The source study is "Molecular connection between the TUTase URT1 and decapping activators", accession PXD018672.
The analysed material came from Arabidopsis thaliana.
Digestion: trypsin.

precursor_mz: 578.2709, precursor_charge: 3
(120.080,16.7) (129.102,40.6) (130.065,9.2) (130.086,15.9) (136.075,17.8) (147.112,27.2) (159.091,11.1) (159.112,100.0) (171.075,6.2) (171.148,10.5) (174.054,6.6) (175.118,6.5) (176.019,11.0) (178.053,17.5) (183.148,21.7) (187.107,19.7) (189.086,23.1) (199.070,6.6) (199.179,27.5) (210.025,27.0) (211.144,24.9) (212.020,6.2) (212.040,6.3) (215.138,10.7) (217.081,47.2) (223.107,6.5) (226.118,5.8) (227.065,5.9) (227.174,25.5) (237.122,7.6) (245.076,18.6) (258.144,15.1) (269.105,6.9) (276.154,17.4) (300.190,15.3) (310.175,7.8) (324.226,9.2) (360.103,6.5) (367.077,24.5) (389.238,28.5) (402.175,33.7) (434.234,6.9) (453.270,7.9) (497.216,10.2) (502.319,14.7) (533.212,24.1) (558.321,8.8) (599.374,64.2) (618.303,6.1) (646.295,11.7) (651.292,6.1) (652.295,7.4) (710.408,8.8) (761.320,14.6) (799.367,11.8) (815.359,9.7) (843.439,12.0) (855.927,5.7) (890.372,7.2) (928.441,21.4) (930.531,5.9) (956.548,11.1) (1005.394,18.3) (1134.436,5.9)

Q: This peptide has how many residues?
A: 14 amino acid residues.

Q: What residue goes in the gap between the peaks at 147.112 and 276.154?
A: The residue mass of glutamate (E) is 129.043, which matches the gap of 129.042.

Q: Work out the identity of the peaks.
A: 129.102 (y1-H2O+) | 130.065 (y2-NH3++) | 130.086 (y1-NH3+) | 136.075 (Imm-Y) | 147.112 (y1+) | 237.122 (a2+) | 258.144 (y2-H2O+) | 276.154 (y2+) | 300.190 (y5++) | 324.226 (internal-PIL) | 360.103 (internal-DED) | 389.238 (y3+) | 402.175 (b3+) | 453.270 (internal-EPIL) | 497.216 (internal-HMID) | 502.319 (y4+) | 533.212 (b4+) | 599.374 (y5+) | 618.303 (a5+) | 646.295 (b5+) | 710.408 (y6-H2O+) | 761.320 (b6+) | 843.439 (y7+) | 890.372 (b7+) | 1005.394 (b8+) | 1134.436 (b9+)

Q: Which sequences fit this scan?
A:
1. TYHMIDEDEPILEK 0.90

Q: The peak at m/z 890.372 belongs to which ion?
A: The peak at m/z 890.372 is the ion b7+, which here means the first 7 residues (TYHMIDE), charge 1+.

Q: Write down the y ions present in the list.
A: y1, y2, y3, y4, y5 and y7.

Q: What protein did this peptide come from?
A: Nucleosome assembly protein 1;2 (NAP1;2, Q9ZUP3), residues 189 to 202 (not unique: other genes encoding it, 3).

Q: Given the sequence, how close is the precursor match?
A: A theoretical m/z of 578.2748 puts the error at -6.7 ppm.